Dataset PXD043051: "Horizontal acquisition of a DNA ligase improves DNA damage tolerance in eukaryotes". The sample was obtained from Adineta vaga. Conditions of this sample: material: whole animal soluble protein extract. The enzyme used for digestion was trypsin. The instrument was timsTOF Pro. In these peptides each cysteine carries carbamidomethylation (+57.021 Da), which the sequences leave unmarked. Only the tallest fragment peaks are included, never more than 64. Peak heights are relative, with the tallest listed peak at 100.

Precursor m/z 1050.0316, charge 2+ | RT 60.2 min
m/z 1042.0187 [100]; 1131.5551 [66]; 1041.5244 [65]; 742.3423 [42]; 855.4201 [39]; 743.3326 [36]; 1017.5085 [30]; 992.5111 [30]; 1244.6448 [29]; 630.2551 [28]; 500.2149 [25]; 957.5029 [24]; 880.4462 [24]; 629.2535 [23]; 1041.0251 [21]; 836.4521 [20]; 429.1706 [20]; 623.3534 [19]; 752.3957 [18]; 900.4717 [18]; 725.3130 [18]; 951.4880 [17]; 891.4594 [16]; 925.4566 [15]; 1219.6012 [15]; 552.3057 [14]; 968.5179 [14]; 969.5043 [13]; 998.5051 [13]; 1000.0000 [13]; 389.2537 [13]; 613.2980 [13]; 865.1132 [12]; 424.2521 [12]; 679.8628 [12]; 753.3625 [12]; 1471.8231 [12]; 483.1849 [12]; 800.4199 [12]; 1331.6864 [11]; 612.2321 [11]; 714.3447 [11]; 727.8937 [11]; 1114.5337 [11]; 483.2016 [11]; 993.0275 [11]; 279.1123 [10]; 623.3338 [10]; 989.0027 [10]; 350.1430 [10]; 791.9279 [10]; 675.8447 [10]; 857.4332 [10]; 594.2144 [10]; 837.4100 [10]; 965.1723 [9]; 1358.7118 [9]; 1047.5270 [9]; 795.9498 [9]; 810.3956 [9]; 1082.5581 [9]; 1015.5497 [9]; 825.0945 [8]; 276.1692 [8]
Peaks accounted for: [(276.1692, "y2"), (389.2537, "y3"), (552.3057, "y4"), (623.3534, "y5"), (752.3957, "y6"), (880.4462, "y7"), (1017.5085, "y8"), (1131.5551, "y9"), (1244.6448, "y10"), (800.4199, "y13++"), (992.5111, "y17++"), (429.1706, "b4"), (500.2149, "b5"), (629.2535, "b6"), (742.3423, "b7"), (855.4201, "b8"), (968.5179, "b9"), (1082.5581, "b10"), (1219.6012, "b11"), (1114.5337, "y9-NH3"), (791.9279, "y13-NH3++"), (891.4594, "y15-NH3++"), (483.1849, "b5-NH3"), (612.2321, "b6-NH3"), (725.3130, "b7-NH3"), (837.4100, "b8-H2O"), (951.4880, "b9-NH3"), (714.3447, "a7"), (1041.0251, "precursor-H2O++"), (1041.5244, "precursor-NH3++"), (1042.0187, "precursor-NH3++ M+1")]
Proposed sequence: DANQAEILLNHQEAYLTR 99%
PTMs: none
Calculated monoisotopic mass: 2098.0443 Da
Error: +2.1 ppm
Matched intensity: 64%
Bonds covered: 14 of 17
Measured neutral mass: 2098.049 Da
Order taken from the database: A2-Q4, T17-R18